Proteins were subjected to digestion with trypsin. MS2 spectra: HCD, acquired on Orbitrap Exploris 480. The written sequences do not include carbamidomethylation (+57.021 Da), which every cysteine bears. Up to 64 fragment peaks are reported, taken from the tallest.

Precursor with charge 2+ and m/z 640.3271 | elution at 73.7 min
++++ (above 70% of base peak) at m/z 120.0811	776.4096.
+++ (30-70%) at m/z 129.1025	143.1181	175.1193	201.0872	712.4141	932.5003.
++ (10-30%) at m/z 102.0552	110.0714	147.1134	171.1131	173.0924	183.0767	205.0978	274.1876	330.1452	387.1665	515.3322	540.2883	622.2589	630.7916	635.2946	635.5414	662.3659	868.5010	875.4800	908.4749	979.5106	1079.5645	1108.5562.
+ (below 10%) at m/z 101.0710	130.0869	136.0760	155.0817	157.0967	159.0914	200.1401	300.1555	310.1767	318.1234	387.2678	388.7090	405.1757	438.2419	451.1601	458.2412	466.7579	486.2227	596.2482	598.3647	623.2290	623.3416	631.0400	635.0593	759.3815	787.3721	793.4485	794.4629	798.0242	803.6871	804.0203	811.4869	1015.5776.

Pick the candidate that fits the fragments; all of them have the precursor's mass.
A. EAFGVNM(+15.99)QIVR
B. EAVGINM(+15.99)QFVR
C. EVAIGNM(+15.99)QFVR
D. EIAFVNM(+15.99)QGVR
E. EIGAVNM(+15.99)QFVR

(A)

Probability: 99%
Ions assigned: 175.12 is y1; 274.19 is y2; 387.27 is y3; 515.33 is y4; 662.37 is y5; 776.41 is y6; 388.71 is y6^2; 875.48 is y7; 438.24 is y7^2; 932.50 is y8; 466.76 is y8^2; 1079.56 is y9; 540.29 is y9^2; 201.09 is b2; 405.18 is b4; 598.36 is y5-CH4SO; 712.41 is y6-CH4SO; 759.38 is y6-NH3; 868.50 is y8-CH4SO; 458.24 is y8-NH3^2; 183.08 is b2-H2O; 330.15 is b3-H2O; 387.17 is b4-H2O; 102.06 is a1; 173.09 is a2; 129.10 is int. GV-CO; 157.10 is int. GV; 205.10 is int. FG; 101.07 is immonium Q; 120.08 is immonium F